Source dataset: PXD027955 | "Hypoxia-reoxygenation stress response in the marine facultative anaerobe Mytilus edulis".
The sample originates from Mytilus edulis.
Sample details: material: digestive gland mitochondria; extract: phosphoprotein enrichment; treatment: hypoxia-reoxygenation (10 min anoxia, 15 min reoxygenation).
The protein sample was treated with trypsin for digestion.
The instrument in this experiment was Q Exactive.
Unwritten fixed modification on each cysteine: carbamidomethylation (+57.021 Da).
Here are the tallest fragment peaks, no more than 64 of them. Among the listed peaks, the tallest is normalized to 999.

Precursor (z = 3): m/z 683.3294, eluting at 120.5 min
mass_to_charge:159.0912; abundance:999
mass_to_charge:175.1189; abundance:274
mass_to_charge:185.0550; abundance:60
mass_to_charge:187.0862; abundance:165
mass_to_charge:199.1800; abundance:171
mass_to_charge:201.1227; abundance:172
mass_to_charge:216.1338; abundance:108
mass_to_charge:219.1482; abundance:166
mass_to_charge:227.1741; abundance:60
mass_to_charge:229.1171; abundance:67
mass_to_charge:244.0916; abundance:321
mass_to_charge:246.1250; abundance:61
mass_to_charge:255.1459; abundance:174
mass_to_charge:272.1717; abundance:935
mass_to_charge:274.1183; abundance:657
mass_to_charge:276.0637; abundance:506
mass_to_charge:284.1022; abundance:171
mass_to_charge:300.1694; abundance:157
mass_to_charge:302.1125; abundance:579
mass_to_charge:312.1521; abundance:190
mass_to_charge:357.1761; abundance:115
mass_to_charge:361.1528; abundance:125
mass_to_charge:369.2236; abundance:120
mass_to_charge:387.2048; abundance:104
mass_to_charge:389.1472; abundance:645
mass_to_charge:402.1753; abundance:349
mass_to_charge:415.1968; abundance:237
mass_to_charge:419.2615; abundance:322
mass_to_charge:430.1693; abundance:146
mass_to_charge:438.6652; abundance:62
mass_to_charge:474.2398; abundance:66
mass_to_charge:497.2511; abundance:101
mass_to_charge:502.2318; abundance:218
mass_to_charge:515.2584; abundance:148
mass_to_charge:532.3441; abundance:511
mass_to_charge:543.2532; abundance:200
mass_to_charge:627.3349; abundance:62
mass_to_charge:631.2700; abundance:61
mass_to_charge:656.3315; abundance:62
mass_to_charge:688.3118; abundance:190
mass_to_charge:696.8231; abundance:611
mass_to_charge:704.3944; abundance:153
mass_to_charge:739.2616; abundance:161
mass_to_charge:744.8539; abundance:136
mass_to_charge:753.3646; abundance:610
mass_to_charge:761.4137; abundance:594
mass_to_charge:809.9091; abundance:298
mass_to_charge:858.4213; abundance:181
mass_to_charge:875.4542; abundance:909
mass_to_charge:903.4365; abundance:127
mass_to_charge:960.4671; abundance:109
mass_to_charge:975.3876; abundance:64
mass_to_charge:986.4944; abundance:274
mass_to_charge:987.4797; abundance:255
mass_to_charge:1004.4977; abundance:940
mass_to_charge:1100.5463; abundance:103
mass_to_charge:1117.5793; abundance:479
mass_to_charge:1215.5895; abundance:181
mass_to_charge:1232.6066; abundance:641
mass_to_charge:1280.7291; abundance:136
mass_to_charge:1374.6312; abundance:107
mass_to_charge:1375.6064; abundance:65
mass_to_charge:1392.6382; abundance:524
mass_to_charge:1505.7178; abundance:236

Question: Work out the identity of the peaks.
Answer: y4 (419.26), y5 (532.34), y7 (704.39), y8 (761.41), y9 (875.45), y10 (1004.50), y11 (1117.58), y12 (1232.61), y13 (1392.64), y13 2+ (696.82), y14 (1505.72), y14 2+ (753.36), y15 2+ (809.91), y17 2+ (960.47), b3 (244.09), b4 (430.17), b5 (543.25), b6 (656.33), y9-NH3 (858.42), y10-H2O (986.49), y10-NH3 (987.48), y11-NH3 (1100.55), y12-NH3 (1215.59), y13-H2O (1374.63), y13-NH3 (1375.61), y13-NH3 2+ (688.31), y14-NH3 2+ (744.85), a4 (402.18), a5 (515.26), internal-LL-CO (199.18), internal-DI-CO (201.12), internal-SK (216.13), internal-LL (227.17), internal-DI (229.12), internal-DW-CO (274.12), internal-CD (276.06), internal-WL (300.17), internal-DW (302.11), internal-IEN (357.18), internal-LLC (387.20), internal-LCD (389.15), internal-DWL (415.20), internal-LLCD (502.23), immonium W (159.09)

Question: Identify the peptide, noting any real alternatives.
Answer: GADWLLCDIENGGDLGSKK
Conf.: firm